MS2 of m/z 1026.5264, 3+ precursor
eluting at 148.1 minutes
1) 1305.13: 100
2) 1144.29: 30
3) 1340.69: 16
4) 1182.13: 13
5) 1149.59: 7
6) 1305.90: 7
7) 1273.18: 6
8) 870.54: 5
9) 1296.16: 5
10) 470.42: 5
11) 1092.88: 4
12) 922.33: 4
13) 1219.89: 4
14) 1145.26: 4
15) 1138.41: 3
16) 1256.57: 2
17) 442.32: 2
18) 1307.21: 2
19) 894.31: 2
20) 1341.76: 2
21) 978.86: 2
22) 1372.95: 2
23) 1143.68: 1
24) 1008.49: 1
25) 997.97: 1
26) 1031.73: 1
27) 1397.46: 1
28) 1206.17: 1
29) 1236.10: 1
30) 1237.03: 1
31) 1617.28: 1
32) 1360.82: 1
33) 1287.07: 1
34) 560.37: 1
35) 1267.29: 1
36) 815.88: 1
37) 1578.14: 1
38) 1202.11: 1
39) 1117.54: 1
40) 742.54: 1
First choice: LGDLAPTLLDLLNVEQPEDM(+15.99)TGESLIKH
How sure: 90%
Modified residues: oxidation on M20; Chemical formula: C134H221N33O47S; Calculated monoisotopic mass: 3076.5638 Da; Bonds covered: 4 of 27; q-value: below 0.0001; From protein: 2,3-bisphosphoglycerate-independent phosphoglycerate mutase (gpmI, P64269); Organism: Staphylococcus aureus; Precursor neutral mass: 3076.557 Da; Residues whose order the peaks leave open: L1-A5, T7-L9, D10-L12, N13-H28
Fragment matches:
1305.13,y(23)++
870.54,y(23)+++
470.42,b(5)
1092.88,y(19)++
922.33,y(16)++
1256.57,y(22)++
442.32,a(5)

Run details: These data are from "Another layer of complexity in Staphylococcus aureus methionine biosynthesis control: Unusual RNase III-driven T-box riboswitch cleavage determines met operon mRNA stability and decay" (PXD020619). Sample from Staphylococcus aureus subsp. aureus str. Newman. Experimental condition: strain: Newman; material: cells; medium: chemically defined medium without methionine; treatment: methionine addition after methionine deprivation; dose: 10 mM methionine; time: 60 min after methionine addition; method: Orbitrap Elite, label-free. Proteins were digested with trypsin. Fragmentation by CID. MS2 resolution: low (0.5 m/z tolerance).